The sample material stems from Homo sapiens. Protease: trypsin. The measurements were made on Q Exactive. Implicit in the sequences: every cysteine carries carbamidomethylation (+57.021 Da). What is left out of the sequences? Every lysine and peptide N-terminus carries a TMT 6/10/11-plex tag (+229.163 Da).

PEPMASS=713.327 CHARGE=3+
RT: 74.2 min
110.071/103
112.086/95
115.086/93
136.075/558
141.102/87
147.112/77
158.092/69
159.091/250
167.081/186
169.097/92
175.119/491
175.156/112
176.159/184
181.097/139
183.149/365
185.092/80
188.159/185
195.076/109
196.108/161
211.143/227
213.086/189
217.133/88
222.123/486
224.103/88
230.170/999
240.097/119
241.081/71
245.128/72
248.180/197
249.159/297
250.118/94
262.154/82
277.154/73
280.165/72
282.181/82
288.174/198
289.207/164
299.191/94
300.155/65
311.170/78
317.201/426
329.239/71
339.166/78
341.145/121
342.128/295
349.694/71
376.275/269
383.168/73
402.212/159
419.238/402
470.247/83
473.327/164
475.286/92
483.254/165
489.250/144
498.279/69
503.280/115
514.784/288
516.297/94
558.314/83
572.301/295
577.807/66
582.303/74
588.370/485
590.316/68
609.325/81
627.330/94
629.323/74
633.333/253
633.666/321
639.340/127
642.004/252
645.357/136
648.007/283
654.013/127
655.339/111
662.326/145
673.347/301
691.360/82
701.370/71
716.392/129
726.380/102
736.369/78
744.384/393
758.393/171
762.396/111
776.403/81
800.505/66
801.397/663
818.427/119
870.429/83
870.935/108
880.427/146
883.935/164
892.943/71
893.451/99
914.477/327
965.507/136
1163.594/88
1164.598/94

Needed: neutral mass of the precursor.
2136.959 Da = 3 × (m/z − 1.00728).

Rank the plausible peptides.
SWSTAT[Phospho]S[Phospho]PLGGERPFR [firm]

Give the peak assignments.
112.086 -> Imm-R-NH3, 158.092 -> y1-NH3, 159.091 -> Imm-W, 175.119 -> y1, 230.170 -> whole tag, 288.174 -> y4(2+), 289.207 -> a1, 317.201 -> b1, 402.212 -> y3-NH3, 419.238 -> y3, 475.286 -> a2, 503.280 -> b2, 514.784 -> y9(2+), 558.314 -> y4-NH3, 572.301 -> b3-H2O, 590.316 -> b3, 673.347 -> b4-H2O, 691.360 -> b4, 744.384 -> b5-H2O, 762.396 -> b5, 801.397 -> y7-NH3, 818.427 -> y7, 914.477 -> y8-NH3

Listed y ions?
y1, y3, y4, y7 and y9.

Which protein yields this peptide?
LIM and calponin homology domains-containing protein 1 (LIMCH1, Q9UPQ0), residues 297 to 312.